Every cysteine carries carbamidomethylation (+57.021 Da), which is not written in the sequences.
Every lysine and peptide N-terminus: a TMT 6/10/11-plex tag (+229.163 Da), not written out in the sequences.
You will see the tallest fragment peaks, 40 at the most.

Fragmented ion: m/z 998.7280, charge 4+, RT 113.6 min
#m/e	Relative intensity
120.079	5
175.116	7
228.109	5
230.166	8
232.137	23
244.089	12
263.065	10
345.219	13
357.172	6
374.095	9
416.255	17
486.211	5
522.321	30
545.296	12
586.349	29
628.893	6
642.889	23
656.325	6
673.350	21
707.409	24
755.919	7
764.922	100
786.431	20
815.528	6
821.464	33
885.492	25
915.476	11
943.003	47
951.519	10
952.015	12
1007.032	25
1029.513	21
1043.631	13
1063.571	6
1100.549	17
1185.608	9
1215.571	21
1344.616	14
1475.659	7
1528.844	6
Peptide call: EVKIDQIEDLQDQLEDM[Oxidation]MEDANEIQEALGR [very likely, 90%]; EVKIDQIEDLQDQLEDMM[Oxidation]EDANEIQEALGR [long shot, 10%]
These differ only in where the modification sits.
Chemical formula: C161[13C]8H277N41[15N]2O63S2; Intensity explained: 93%; Bond coverage: 25 of 29; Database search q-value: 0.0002; Source protein: Charged multivesicular body protein 5 (Chmp5, Q9D7S9); Position in protein: 122-151; Organism: Mus musculus
Peak identities under the best match: 175.116: y1, 230.166: cleaved tag, 232.137: y2, 244.089: int(DQ), 263.065: int(DM[Oxidation]), 345.219: y3, 357.172: int(IDQ), 416.255: y4, 486.211: int(DQIE), 522.321: b5^2, 545.296: y5, 586.349: b6^2, 642.889: b7^2, 656.325: y6-NH3, 673.350: y6, 707.409: b8^2, 755.919: b9-H2O^2, 764.922: b9^2, 786.431: y7, 815.528: b3, 821.464: b10^2, 885.492: b11^2, 915.476: y8, 943.003: b12^2, 1007.032: b13^2, 1029.513: y9, 1043.631: b5, 1063.571: b14^2, 1100.549: y10, 1185.608: b16^2, 1215.571: y11, 1344.616: y12, 1475.659: y13, 1528.844: b9

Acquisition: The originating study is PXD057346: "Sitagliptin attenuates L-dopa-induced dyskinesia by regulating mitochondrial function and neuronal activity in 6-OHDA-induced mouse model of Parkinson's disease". Organism of origin: Mus musculus. Sample details: run type: fraction series; material: striatum; mixed conditions: vehicle + L-dopa and sitagliptin + L-dopa; fraction: fraction 07. The sample was digested using trypsin. Which instrument and fragmentation? Orbitrap Exploris 240 and HCD.